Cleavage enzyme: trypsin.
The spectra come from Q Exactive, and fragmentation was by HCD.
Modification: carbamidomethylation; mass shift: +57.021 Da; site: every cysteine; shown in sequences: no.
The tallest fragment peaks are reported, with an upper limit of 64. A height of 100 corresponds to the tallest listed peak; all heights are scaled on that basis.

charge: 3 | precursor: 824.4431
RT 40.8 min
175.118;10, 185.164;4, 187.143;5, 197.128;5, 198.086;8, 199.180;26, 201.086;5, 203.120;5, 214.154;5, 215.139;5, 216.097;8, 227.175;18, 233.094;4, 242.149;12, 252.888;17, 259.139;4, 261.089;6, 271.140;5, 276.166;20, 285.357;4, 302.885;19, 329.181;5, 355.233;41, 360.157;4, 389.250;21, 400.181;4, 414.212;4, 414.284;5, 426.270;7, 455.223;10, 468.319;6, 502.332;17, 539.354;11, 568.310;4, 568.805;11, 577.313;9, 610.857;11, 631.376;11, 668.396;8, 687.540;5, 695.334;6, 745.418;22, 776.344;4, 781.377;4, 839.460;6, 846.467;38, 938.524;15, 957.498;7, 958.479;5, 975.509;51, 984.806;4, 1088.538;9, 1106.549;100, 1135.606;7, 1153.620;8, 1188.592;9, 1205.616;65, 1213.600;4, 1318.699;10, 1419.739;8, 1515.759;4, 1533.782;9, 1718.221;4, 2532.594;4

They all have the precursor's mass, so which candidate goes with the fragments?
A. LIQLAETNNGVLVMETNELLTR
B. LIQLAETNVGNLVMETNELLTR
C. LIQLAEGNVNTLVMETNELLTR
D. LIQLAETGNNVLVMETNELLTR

Choice C (LIQLAEGNVNTLVMETNELLTR).

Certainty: 99%
Matched peaks:
m/z 175.12: y1
m/z 187.14: internal-TL-CO
m/z 197.13: internal-TL-H2O
m/z 198.09: internal-NT-H2O
m/z 199.18: a2
m/z 201.09: internal-AE
m/z 214.15: internal-IQ-CO
m/z 215.14: internal-TL
m/z 216.10: internal-NT
m/z 227.18: b2
m/z 233.09: internal-ME-CO
m/z 242.15: internal-IQ
m/z 259.14: y2-NH3
m/z 261.09: internal-ME
m/z 271.14: internal-GNV
m/z 276.17: y2
m/z 329.18: internal-NTL
m/z 355.23: b3
m/z 360.16: internal-VME
m/z 389.25: y3
m/z 400.18: internal-EGNV
m/z 426.27: internal-IQLA
m/z 468.32: b4
m/z 502.33: y4
m/z 539.35: b5
m/z 631.38: y5
m/z 668.40: b6
m/z 745.42: y6
m/z 839.46: b8
m/z 846.47: y7
m/z 938.52: b9
m/z 957.50: y8-H2O
m/z 958.48: y8-NH3
m/z 975.51: y8
m/z 1088.54: y9-H2O
m/z 1106.55: y9
m/z 1135.61: b11-H2O
m/z 1153.62: b11
m/z 1188.59: y10-NH3
m/z 1205.62: y10
m/z 1318.70: y11
m/z 1419.74: y12
m/z 1533.78: y13